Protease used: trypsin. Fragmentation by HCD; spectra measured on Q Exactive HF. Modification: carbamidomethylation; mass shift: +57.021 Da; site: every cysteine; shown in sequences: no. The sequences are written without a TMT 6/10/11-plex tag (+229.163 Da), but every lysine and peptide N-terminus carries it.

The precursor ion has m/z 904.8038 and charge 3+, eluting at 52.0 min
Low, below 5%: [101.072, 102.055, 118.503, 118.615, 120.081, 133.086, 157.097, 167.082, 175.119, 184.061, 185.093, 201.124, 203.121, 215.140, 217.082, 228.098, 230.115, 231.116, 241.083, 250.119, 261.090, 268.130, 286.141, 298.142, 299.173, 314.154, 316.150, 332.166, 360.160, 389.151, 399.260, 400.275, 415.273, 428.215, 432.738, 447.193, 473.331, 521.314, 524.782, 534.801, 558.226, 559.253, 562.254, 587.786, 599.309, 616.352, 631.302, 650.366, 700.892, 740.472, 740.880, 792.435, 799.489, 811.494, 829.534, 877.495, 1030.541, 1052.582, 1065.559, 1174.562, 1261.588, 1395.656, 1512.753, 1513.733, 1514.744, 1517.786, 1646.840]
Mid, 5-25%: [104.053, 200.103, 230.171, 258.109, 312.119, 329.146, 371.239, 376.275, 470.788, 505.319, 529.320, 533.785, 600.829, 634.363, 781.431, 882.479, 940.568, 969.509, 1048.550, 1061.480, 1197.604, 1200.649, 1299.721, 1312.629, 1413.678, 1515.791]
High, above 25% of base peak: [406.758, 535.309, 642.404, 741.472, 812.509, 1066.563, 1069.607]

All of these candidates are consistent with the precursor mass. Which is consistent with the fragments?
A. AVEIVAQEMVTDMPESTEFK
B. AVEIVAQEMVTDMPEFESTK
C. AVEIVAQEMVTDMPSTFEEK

C, peptide AVEIVAQEMVTDMPSTFEEK.

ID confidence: 0.99
Ions assigned: y1 (376.275) | y2 (505.319) | y3 (634.363) | y4 (781.431) | y5 (882.479) | y6 (969.509) | y7 (1066.563) | y7^2+ (533.785) | y8 (1197.604) | y8^2+ (599.309) | y9 (1312.629) | y10 (1413.678) | y11 (1512.753) | b2 (400.275) | b3 (529.320) | b4 (642.404) | b5 (741.472) | b6 (812.509) | b7 (940.568) | b8 (1069.607) | b9 (1200.649) | b10 (1299.721) | b12 (1515.791) | b13 (1646.840) | y3-H2O (616.352) | y5-H2O^2+ (432.738) | y7-H2O (1048.550) | y7-H2O^2+ (524.782) | y10-H2O (1395.656) | b8-NH3 (1052.582) | internal PS-CO (157.097) | internal PS-H2O (167.082) | internal PS (185.093) | internal AQ (200.103) | internal VT (201.124) | internal MV-CO (203.121) | internal TD (217.082) | internal QE-CO (230.115) | internal MV (231.116) | internal QE (258.109) | internal EM (261.090) | internal PST-H2O (268.130) | internal PST (286.141) | internal VTD-H2O (298.142) | internal VAQ (299.173) | internal MVT-H2O (314.154) | internal VTD (316.150) | internal AQE (329.146) | internal MVT (332.166) | internal EMV (360.160) | internal QEM (389.151) | internal VAQE (428.215) | internal MVTD (447.193) | internal PSTFE (562.254) | Q immonium (101.072) | E immonium (102.055) | M immonium (104.053) | F immonium (120.081) | tag ion (230.171)